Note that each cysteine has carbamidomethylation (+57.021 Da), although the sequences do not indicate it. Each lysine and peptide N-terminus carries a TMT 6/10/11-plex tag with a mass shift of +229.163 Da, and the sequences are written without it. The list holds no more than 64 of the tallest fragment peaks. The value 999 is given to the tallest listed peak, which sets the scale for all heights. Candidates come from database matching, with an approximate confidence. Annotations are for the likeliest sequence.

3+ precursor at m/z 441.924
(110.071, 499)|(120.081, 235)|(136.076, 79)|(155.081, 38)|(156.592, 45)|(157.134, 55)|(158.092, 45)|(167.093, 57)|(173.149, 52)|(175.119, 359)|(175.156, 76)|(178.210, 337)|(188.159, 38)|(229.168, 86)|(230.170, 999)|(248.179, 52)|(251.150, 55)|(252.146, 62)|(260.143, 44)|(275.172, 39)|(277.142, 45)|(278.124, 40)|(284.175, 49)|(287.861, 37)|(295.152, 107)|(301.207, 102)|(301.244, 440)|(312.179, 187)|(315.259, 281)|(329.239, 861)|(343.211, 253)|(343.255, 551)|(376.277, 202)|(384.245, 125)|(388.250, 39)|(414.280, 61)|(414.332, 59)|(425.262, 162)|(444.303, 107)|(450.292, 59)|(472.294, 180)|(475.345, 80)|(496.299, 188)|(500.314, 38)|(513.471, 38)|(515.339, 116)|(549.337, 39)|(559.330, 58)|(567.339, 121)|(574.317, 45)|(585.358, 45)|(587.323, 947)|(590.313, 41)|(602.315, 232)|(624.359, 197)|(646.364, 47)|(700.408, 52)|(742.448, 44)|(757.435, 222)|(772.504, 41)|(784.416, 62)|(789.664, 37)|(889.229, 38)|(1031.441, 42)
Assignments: y1+ +R at 175.119; y2+ +H at 312.179; y2++ at 156.592; y3+ +L at 425.262; y4+ +A at 496.299; y5+ +A at 567.339; y5++ at 284.175; y6+ +G at 624.359; b1+ +L at 343.255; b2+ +E at 472.294; b3+ +D at 587.323; b4+ +L at 700.408; b5+ +G at 757.435; y1-NH3+ at 158.092; y2-NH3+ at 295.152; a1+ at 315.259; a2+ at 444.303; a3+ at 559.330; internal-LH at 251.150; H immonium at 110.071; intact tag at 230.170
Best candidate: LEDLGAALHR - 0.99
Mods: only the fixed ones; Formula: C55[13C]4H99N16[15N]O17; Calculated mass: 1322.7509 Da; Explained intensity: 54%; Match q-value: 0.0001; Observed mass: 1322.750 Da

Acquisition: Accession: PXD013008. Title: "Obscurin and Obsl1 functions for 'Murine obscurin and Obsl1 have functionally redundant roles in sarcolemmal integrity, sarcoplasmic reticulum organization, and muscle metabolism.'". Origin (species): Mus musculus. Experimental condition: run type: fraction series; material: soleus muscle. Protein digestion was performed with trypsin. Fragment spectra were generated by HCD and measured on LTQ Orbitrap Elite.